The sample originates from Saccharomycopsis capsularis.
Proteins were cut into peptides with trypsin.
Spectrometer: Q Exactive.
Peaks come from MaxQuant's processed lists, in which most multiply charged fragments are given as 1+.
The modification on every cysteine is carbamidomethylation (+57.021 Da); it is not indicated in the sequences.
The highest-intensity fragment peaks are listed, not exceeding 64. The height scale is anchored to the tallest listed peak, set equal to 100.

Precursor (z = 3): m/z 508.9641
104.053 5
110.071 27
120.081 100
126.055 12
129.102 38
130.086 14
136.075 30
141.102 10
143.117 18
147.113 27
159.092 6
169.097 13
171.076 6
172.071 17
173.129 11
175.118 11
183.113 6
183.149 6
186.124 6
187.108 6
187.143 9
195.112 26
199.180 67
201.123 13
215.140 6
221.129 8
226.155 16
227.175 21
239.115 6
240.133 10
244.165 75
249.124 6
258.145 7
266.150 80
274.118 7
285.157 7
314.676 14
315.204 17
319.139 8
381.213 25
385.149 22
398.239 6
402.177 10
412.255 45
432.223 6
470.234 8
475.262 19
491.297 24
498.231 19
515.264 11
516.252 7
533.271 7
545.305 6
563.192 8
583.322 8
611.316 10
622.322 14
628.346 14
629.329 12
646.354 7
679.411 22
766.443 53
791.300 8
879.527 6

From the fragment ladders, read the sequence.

Precursor record: m/z 508.9641 | charge 3+ | neutral mass 1523.870 Da.

Stepping through the y ions from the C-terminus, beginning from water plus a proton (19.018):
y1 147.113: +128.095 = K
y2 244.165: +97.052 = P
y3 315.204: +71.039 = A
y4 412.255: +97.051 = P
y ion 679.411: +267.156 = residues left unassigned
y ion 766.443: +87.032 = S
y ion 879.527: +113.084 = L/I
The gap from the last y ion to the whole peptide (MH+) is 645.35, which corresponds to residues left unassigned

b series, read from the N-terminus, beginning at a proton (1.007):
b2 227.175: +226.168 = a gap consistent with L/I + L/I
b4 398.239: +171.064 = possibly G + N (order not shown)
b5 545.305: +147.066 = F
b6 646.354: +101.049 = T

Result: {226.168}{171.064}FTLS{267.156}PAPK, incomplete where a mass is shown. Mass does not tell L from I, so L stands for either.

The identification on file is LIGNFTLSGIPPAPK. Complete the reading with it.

Gap 226.168 -> LI (226.168)
Gap 171.064 -> GN (171.064)
Gap 267.156 -> GIP (267.158)
Peptide mass: 1523.871 Da (calculated).

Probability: 0.99
Assignments: Imm-F (120.08), int(PPA) (266.15), y2+ (244.17), a2+ (199.18), y8+ (766.44), y4+ (412.26), y1-H2O+ (129.10), y1+ (147.11), int(PP) (195.11), b4-NH3+ (381.21), y7+ (679.41), b2+ (227.18), y3+ (315.20), int(GN) (172.07), y2-H2O+ (226.16), y1-NH3+ (130.09), b6-H2O+ (628.35), int(LS) (201.12), int(PA) (169.10), b6-NH3+ (629.33), int(LS-CO) (173.13), int(LSG-H2O) (240.13), int(PA-CO) (141.10), int(TL-CO) (187.14), int(GNF) (319.14), int(FT-CO) (221.13), b6+ (646.35), int(LSG) (258.15), int(IGN) (285.16), b4+ (398.24), int(TL) (215.14), int(IGNF) (432.22), y9+ (879.53), int(LS-H2O) (183.11), b5+ (545.31), int(FT) (249.12)